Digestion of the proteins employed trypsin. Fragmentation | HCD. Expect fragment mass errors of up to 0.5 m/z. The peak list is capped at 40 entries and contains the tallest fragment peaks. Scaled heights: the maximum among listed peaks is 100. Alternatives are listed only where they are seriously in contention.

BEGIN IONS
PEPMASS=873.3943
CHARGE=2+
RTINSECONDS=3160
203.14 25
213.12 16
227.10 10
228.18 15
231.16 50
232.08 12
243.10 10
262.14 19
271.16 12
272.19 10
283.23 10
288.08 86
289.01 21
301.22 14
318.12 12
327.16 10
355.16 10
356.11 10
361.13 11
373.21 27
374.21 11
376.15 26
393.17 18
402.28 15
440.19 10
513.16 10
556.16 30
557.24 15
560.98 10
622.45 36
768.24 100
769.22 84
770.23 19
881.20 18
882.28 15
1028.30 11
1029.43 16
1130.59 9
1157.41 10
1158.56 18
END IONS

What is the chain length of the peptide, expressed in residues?
The peptide has 15 residues.

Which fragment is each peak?
262.14 [y2+] | 393.17 [y3+] | 556.16 [y4+] | 768.24 [y6+] | 1028.30 [y8+] | 1157.41 [y9+] | 231.16 [b2+] | 288.08 [b3+] | 376.15 [y3-NH3+] | 213.12 [b2-H2O+] | 440.19 [b5-H2O+] | 203.14 [a2+] | 373.21 [a4+]

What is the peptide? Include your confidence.
TEGIGMEFIPDYMDK
ID confidence: confident, 99%
Lower-ranked matches: none close

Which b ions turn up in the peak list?
b2 and b3.